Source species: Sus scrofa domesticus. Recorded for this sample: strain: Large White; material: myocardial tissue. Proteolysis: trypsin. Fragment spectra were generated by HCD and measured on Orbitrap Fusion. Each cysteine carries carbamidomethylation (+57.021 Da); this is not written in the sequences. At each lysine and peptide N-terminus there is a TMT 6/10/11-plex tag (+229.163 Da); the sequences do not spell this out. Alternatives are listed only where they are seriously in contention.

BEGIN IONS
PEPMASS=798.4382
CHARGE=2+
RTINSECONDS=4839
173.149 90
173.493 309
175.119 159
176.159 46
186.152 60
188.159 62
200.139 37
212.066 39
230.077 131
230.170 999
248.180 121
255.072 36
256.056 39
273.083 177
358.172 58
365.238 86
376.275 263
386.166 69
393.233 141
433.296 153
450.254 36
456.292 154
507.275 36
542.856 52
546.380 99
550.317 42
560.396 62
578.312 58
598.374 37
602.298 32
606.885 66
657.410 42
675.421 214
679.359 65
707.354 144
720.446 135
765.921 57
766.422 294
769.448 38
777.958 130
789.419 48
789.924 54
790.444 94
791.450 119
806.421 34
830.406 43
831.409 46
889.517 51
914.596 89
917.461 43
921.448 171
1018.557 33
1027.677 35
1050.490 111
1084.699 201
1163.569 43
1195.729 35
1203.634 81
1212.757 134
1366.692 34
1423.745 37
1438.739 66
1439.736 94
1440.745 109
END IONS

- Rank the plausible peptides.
  YGGAEVDELGK
P(correct): 0.99

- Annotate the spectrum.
  cleaved tag: 230.170
a1: 365.238
y1: 376.275
b1: 393.233
y2: 433.296
b2: 450.254
b3: 507.275
y3: 546.380
a4: 550.317
b4: 578.312
y4-H2O: 657.410
y4: 675.421
a5: 679.359
b5: 707.354
p-NH3++: 789.924
y5: 790.444
b6: 806.421
y6: 889.517
b7: 921.448
y7: 1018.557
b8: 1050.490
b9: 1163.569
y10: 1203.634